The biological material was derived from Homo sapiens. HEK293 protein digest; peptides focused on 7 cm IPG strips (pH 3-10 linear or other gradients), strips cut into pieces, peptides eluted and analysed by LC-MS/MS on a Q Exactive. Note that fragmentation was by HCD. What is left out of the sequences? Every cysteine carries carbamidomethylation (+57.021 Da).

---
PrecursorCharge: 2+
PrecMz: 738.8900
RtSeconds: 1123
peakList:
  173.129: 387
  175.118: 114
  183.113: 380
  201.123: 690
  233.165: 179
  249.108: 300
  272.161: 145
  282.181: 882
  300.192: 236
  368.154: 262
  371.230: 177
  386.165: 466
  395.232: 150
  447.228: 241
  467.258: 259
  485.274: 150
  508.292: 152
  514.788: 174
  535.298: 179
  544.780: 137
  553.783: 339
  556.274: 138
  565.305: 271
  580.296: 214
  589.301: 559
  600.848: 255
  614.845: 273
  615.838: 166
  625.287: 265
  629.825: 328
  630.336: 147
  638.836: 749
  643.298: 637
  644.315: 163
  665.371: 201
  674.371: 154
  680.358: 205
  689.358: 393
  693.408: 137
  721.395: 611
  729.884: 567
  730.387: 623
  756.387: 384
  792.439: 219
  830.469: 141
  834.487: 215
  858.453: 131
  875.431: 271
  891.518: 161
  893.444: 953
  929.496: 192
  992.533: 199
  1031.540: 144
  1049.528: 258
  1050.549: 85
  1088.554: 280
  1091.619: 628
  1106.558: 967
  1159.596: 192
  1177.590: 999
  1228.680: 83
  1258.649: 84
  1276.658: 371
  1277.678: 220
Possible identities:
  VTVAGGVHISGLHTE [0.99]
Modified residues: none
Theoretical neutral mass: 1475.7732 Da
Error: -5.3 ppm
Bond coverage: 13 of 14
Protein match: Fatty acid synthase (FASN, P49327)
Protein positions: 1086-1100
Organism: Homo sapiens
Measured neutral mass: 1475.765 Da
Order not fixed by the main ion series: G11-L12
Peak labels:
173.129 a(2)
183.113 b(2)-H2O
201.123 b(2)
249.108 y(2)
272.161 TVA internal
282.181 b(3)-H2O
300.192 b(3)
368.154 y(3)-H2O
371.230 b(4)
386.165 y(3)
447.228 y(8)++
467.258 b(6)-H2O
485.274 b(6)
544.780 y(11)-H2O++
553.783 y(11)++
556.274 y(5)
580.296 y(12)-H2O++
589.301 y(12)++
614.845 b(13)++
625.287 y(6)-H2O
629.825 y(13)-H2O++
638.836 y(13)++
643.298 y(6)
665.371 b(14)++
680.358 y(14)-H2O++
689.358 y(14)++
693.408 a(8)
721.395 b(8)
729.884 precursor-H2O++
730.387 precursor-NH3++
756.387 y(7)
834.487 b(9)
875.431 y(8)-H2O
893.444 y(8)
992.533 y(9)
1031.540 y(10)-H2O
1049.528 y(10)
1088.554 y(11)-H2O
1091.619 b(12)
1106.558 y(11)
1159.596 y(12)-H2O
1177.590 y(12)
1228.680 b(13)
1258.649 y(13)-H2O
1276.658 y(13)